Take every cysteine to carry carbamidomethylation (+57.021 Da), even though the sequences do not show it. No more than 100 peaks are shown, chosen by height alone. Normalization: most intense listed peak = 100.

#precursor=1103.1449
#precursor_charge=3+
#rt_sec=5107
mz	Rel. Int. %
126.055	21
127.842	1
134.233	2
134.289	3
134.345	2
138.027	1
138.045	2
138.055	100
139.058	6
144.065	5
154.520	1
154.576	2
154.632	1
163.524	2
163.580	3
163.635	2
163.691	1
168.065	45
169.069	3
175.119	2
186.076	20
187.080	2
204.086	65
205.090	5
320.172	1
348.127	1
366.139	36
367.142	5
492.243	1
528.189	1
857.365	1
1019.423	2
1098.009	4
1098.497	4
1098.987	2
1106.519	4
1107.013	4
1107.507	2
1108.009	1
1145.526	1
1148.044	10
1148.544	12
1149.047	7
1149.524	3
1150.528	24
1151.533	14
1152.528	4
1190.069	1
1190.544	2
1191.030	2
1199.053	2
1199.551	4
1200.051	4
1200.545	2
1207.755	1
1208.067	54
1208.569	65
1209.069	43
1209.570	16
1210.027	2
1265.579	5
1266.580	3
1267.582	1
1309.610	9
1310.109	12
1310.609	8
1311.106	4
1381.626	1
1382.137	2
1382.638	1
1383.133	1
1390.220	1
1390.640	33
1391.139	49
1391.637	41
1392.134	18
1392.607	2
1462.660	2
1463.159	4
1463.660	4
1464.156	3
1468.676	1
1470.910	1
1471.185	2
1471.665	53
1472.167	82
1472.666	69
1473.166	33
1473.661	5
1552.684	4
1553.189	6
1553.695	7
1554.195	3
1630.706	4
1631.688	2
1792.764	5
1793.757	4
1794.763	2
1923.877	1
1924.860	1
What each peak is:
138.055  ox HexNAc fragment
1472.167  Y4 2+ isotope
1472.666  Y4 2+ 2nd isotope
204.086  ox HexNAc
1208.569  Y1 2+ isotope
1208.067  Y1 2+
1471.665  Y4 2+
1391.139  Y3 2+ isotope
168.065  ox HexNAc-2H2O
1209.069  Y1 2+ 2nd isotope
1391.637  Y3 2+ 2nd isotope
366.139  ox HexHexNAc
1473.166  Y4 2+ 3rd isotope
1390.640  Y3 2+
1150.528  b11
186.076  ox HexNAc-H2O
1392.134  Y3 2+ 3rd isotope
1209.570  Y1 2+ 3rd isotope
1151.533  b11 isotope
1310.109  Y2 2+ isotope
1309.610  Y2 2+
1310.609  Y2 2+ 2nd isotope
1553.695  Y5 2+ 2nd isotope
139.058  ox HexNAc fragment isotope
1553.189  Y5 2+ isotope
205.090  ox HexNAc isotope
367.142  ox HexHexNAc isotope
144.065  ox HexNAc fragment
1152.528  b11 2nd isotope
1311.106  Y2 2+ 3rd isotope
1106.519  Y0 2+
1552.684  Y5 2+
1107.013  Y0 2+ isotope
169.069  ox HexNAc-2H2O isotope
1554.195  Y5 2+ 3rd isotope
1107.507  Y0 2+ 2nd isotope
175.119  y1
1190.544  b12-NH3
187.080  ox HexNAc-H2O isotope
528.189  ox Hex2HexNAc
320.172  b2
1923.877  b19
1108.009  Y0 2+ 3rd isotope
Top hit: YRGTAGNALMDGASQLMGEN(+1095.40)R
Confidence: high, 90%
Formula: C131H215N33O62S2
Calculated mass: 3306.4127 Da
Precursor mass error: +0.1 ppm
Share of listed intensity explained: 85%
Backbone bonds with an ion: 4 of 20
Source protein: Fibrinogen beta chain (FGB, P02675)
Protein positions: 375-395
Residues whose order the peaks leave open: Y1-R2, G3-D11, G12-E19

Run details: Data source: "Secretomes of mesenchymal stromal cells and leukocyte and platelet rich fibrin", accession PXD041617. Organism(s): Homo sapiens. The study compares the secreted proteome of human bone marrow mesenchymal stromal cells with that of leukocyte- and platelet-rich fibrin, an established growth-factor therapy, in the context of wound healing and regeneration. Conditioned media from three donors per group were analysed by label-free quantitative proteomics, with an additional pooled sample per group. Experimental condition: material: L-PRF conditioned medium; extract: conditioned medium, 3 kDa ultrafiltration. The digestion used trypsin. MS2 spectra: HCD, acquired on LTQ Orbitrap Elite.